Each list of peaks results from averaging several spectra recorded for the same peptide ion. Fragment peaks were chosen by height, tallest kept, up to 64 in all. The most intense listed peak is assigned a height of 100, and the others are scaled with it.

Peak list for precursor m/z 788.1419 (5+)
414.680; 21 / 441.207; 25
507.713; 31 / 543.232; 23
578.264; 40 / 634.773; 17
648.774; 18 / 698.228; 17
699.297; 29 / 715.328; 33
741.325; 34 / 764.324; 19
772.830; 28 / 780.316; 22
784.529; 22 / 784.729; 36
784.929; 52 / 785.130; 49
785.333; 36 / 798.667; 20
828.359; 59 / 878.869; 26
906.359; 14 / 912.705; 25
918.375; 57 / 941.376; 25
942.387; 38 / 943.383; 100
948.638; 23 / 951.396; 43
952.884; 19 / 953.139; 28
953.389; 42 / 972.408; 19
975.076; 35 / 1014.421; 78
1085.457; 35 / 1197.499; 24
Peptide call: KPSTWDHFC(cam)HTFPDWIADHSN(deam)GDVAADSYHMYK - 90%
Modified residues: carbamidomethylation on C9 and deamidation on N21
Theoretical neutral mass: 3935.6733 Da
Bond coverage: 14 of 32
Peaks accounted for: 441.207 (y3+) | 578.264 (y4+) | 741.325 (y5+) | 828.359 (y6+) | 414.680 (y6++) | 943.383 (y7+) | 1014.421 (y8+) | 507.713 (y8++) | 1085.457 (y9+) | 543.232 (y9++) | 941.376 (y17++) | 715.328 (b6+) | 648.774 (b10++) | 699.297 (b11++) | 772.830 (b12++) | 878.869 (b14++) | 918.375 (b23+++) | 951.396 (b24+++) | 975.076 (b25+++) | 764.324 (b12-NH3++) | 784.529 (precursor-H2O^5) | 784.729 (precursor-NH3^5) | 784.929 (precursor-NH3^5 M+1) | 785.130 (precursor-NH3^5 M+2) | 785.333 (precursor-NH3^5 M+3)

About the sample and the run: Sample species: Zea mays. Method used for fragmentation: CID.